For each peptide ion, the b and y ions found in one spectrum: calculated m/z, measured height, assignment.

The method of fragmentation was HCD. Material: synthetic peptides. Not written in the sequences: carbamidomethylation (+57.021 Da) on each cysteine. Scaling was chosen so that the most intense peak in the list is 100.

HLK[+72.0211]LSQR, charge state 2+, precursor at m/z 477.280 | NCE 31
175.1190 | 17% (y1); 251.1503 | 64% (b2); 252.1505 | 8% (y4(2+)); 282.6788 | 1% (b4(2+)); 303.1775 | 2% (y2); 352.2085 | 1% (y5(2+)); 390.2096 | 13% (y3); 408.7505 | 5% (y6(2+))
451.2664 | 8% (b3); 503.2936 | 26% (y4); 564.3504 | 4% (b4); 651.3824 | 2% (b5); 703.4097 | 100% (y5); 779.4410 | 2% (b6); 816.4938 | 60% (y6)

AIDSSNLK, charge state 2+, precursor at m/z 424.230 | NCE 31
147.1128 | 9% (y1); 185.1284 | 22% (b2); 260.1969 | 4% (y2); 300.1554 | 3% (b3); 374.2398 | 4% (y3); 388.7111 | 2% (y7(2+)); 461.2718 | 5% (y4); 548.3038 | 18% (y5)
588.2624 | 1% (b6); 663.3308 | 100% (y6); 776.4149 | 3% (y7)

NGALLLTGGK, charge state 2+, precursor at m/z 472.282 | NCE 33
147.1128 | 28% (y1); 204.1343 | 1% (y2); 243.1088 | 73% (b3); 261.1557 | 1% (y3); 294.6894 | 4% (y6(2+)); 356.1928 | 29% (b4); 469.2769 | 2% (b5); 475.2875 | 51% (y5)
588.3715 | 100% (y6); 701.4556 | 79% (y7); 829.5142 | 1% (y9)

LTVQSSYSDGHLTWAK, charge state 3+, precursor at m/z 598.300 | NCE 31
147.1128 | 93% (y1); 215.1390 | 100% (b2); 218.1499 | 41% (y2); 253.1421 | 1% (y4(2+)); 314.2074 | 12% (b3); 378.2136 | 11% (y6(2+)); 404.2292 | 32% (y3); 406.7243 | 12% (y7(2+))
442.2660 | 14% (b4); 464.2378 | 5% (y8(2+)); 505.2769 | 38% (y4); 507.7538 | 33% (y9(2+)); 588.2700 | 4% (b11(2+)); 589.2855 | 49% (y10(2+)); 616.3301 | 1% (b6); 618.3610 | 17% (y5)
632.8015 | 26% (y11(2+)); 676.3175 | 74% (y12(2+)); 740.3468 | 24% (y13(2+)); 755.4199 | 16% (y6); 789.8810 | 7% (y14(2+)); 812.4413 | 28% (y7); 840.4048 | 11% (y15(2+)); 927.4683 | 20% (y8)
1014.5003 | 51% (y9); 1175.5327 | 2% (b11); 1177.5636 | 21% (y10); 1264.5957 | 10% (y11); 1351.6277 | 31% (y12)

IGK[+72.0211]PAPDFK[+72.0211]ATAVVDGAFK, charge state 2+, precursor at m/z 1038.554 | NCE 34
147.1128 | 17% (y1); 171.1128 | 5% (b2); 294.1812 | 18% (y2); 365.2183 | 6% (y3); 371.2289 | 100% (b3); 422.2398 | 34% (y4); 468.2816 | 6% (b4); 537.2667 | 23% (y5)
539.3188 | 17% (b5); 636.3351 | 25% (y6); 663.3586 | 4% (y12(2+)); 735.4036 | 24% (y7); 769.3985 | 50% (y14(2+)); 804.9171 | 7% (y15(2+)); 806.4407 | 21% (y8); 853.4434 | 13% (y16(2+))
907.4883 | 42% (y9); 978.5255 | 41% (y10); 1178.6416 | 21% (y11); 1325.7100 | 21% (y12); 1440.7369 | 7% (y13); 1537.7897 | 70% (y14); 1608.8268 | 9% (y15); 1705.8795 | 46% (y16)

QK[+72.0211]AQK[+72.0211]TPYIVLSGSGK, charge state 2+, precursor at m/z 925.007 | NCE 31
147.1128 | 49% (y1); 204.1343 | 8% (y2); 291.1663 | 12% (y3); 329.1819 | 91% (b2); 348.1878 | 51% (y4); 400.2191 | 57% (b3); 435.2198 | 55% (y5); 462.2635 | 4% (y9(2+))
528.2776 | 6% (b4); 548.3038 | 48% (y6); 561.3137 | 4% (y11(2+)); 601.8244 | 7% (b9(2+)); 647.3723 | 71% (y7); 728.3937 | 15% (b5); 760.4564 | 19% (y8); 823.4434 | 2% (b14(2+))
829.4414 | 7% (b6); 851.9542 | 1% (b15(2+)); 1020.5724 | 100% (y10); 1121.6201 | 40% (y11); 1202.6416 | 4% (b9); 1301.7100 | 2% (b10); 1321.7362 | 31% (y12); 1520.8319 | 44% (y14)
1558.8475 | 4% (b13)

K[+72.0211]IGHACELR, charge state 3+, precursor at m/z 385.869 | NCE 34
175.1190 | 80% (y1); 254.6475 | 11% (b4(2+)); 288.2030 | 100% (y2); 290.1661 | 9% (b5(2+)); 314.2074 | 5% (b2); 371.2289 | 8% (b3); 417.2456 | 28% (y3); 421.7005 | 83% (y7(2+))
508.2878 | 9% (b4); 579.3250 | 2% (b5); 842.3937 | 9% (y7)

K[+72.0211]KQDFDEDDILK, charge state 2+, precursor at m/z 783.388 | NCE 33
147.1128 | 77% (y1); 260.1969 | 56% (y2); 329.2183 | 100% (b2); 373.2809 | 27% (y3); 457.2769 | 39% (b3); 488.3079 | 15% (y4); 539.7380 | 11% (b8(2+)); 572.3038 | 22% (b4)
597.2515 | 33% (b9(2+)); 603.3348 | 11% (y5); 683.3303 | 23% (y11(2+)); 719.3723 | 13% (b5); 732.3774 | 23% (y6); 834.3992 | 14% (b6); 847.4044 | 24% (y7); 994.4728 | 33% (y8)
1078.4688 | 15% (b8); 1109.4998 | 51% (y9); 1193.4957 | 62% (b9); 1237.5583 | 73% (y10); 1306.5797 | 25% (b10); 1365.6532 | 9% (y11)

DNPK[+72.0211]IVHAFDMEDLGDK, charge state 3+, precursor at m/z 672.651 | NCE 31
147.1128 | 31% (y1); 230.0771 | 73% (b2); 262.1397 | 11% (y2); 319.1612 | 30% (y3); 327.1299 | 5% (b3); 432.2453 | 64% (y4); 461.6948 | 1% (y8(2+)); 527.2460 | 7% (b4)
547.2722 | 24% (y5); 605.2986 | 1% (b10(2+)); 639.2770 | 31% (y11(2+)); 676.3148 | 29% (y6); 688.8112 | 26% (y12(2+)); 739.3985 | 2% (b6); 745.3532 | 21% (y13(2+)); 807.3553 | 23% (y7)
845.4113 | 23% (y14(2+)); 849.3956 | 1% (b14(2+)); 876.4574 | 2% (b7); 893.9376 | 100% (y15(2+)); 922.3823 | 28% (y8); 947.4945 | 1% (b8); 1069.4507 | 36% (y9); 1094.5629 | 1% (b9)
1140.4878 | 53% (y10); 1277.5466 | 22% (y11); 1340.6304 | 2% (b11); 1376.6151 | 18% (y12); 1489.6991 | 4% (y13)

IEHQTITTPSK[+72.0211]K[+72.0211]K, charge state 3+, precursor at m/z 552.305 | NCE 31
147.1128 | 46% (y1); 243.1339 | 13% (b2); 305.1532 | 15% (b5(2+)); 317.6921 | 3% (y4(2+)); 347.2289 | 9% (y2); 366.2185 | 70% (y5(2+)); 380.1928 | 21% (b3); 412.2191 | 4% (b7(2+))
416.7424 | 18% (y6(2+)); 462.7429 | 2% (b8(2+)); 467.2662 | 1% (y7(2+)); 508.2514 | 28% (b4); 547.3450 | 7% (y3); 609.2991 | 26% (b5); 634.3770 | 33% (y4); 706.8908 | 3% (y11(2+))
722.3832 | 18% (b6); 731.4298 | 100% (y5); 823.4308 | 8% (b7); 832.4775 | 14% (y6); 924.4785 | 8% (b8); 933.5251 | 8% (y7)

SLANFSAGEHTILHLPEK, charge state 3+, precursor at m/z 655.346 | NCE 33
147.1128 | 52% (y1); 201.1234 | 66% (b2); 272.1605 | 14% (b3); 276.1554 | 12% (y2); 373.2082 | 100% (y3); 386.2034 | 7% (b4); 486.2922 | 28% (y4); 533.2719 | 3% (b5)
544.3166 | 4% (y9(2+)); 623.3511 | 14% (y5); 637.3486 | 11% (y11(2+)); 672.8671 | 14% (y12(2+)); 716.3832 | 27% (y13(2+)); 736.4352 | 4% (y6); 789.9174 | 29% (y14(2+)); 846.9388 | 14% (y15(2+))
849.5193 | 5% (y7); 882.4574 | 36% (y16(2+)); 950.5670 | 7% (y8); 1087.6259 | 10% (y9); 1273.6899 | 10% (y11); 1344.7271 | 7% (y12); 1431.7590 | 6% (y13)